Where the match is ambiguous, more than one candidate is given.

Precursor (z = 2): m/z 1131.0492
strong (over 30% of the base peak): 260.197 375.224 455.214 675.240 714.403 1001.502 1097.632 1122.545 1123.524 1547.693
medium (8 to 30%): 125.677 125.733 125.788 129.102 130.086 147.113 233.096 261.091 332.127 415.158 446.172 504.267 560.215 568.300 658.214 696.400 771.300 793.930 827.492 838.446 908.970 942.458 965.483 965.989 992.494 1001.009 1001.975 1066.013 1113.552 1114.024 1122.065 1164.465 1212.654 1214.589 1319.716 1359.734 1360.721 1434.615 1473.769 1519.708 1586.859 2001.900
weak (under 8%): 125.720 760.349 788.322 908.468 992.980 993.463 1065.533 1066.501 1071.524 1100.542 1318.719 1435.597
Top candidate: MEANNDINFDNRIPLEDLK (firm, 99%)
PTMs: none
Elemental formula: C96H153N27O34S
Calculated monoisotopic mass: 2260.0794 Da
Precursor error: +2.0 ppm
Organism: Cellulophaga lytica
Precursor neutral mass: 2260.084 Da
Residues whose order the peaks leave open: N11-R12, P14-L15
Annotated peaks:
147.11  y1+
260.20  y2+
375.22  y3+
504.27  y4+
714.40  y6+
827.49  y7+
1097.63  y9+
1212.65  y10+
1359.73  y11+
1473.77  y12+
1586.86  y13+
793.93  y13++
908.47  y15++
965.48  y16++
1001.01  y17++
1065.53  y18++
261.09  b2+
332.13  b3+
446.17  b4+
560.22  b5+
675.24  b6+
788.32  b7+
1164.47  b10+
1434.62  b12+
1547.69  b13+
2001.90  b17+
129.10  y1-H2O+
130.09  y1-NH3+
696.40  y6-H2O+
992.49  y17-NH3++
658.21  b6-NH3+
771.30  b7-NH3+
233.10  a2+
1122.55  prec-NH3++
415.16  ANND internal
455.21  PLED internal
568.30  PLEDL internal
908.97  y15++ 13C
965.99  y16++ 13C
1001.50  y17++ 13C

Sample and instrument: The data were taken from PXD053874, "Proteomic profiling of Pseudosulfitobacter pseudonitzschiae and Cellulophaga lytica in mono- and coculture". Organisms in this study: Cellulophaga lytica and Pseudosulfitobacter pseudonitzschiae. The enzyme used for digestion was trypsin. Instrument: Orbitrap Exploris 480; fragmentation: HCD.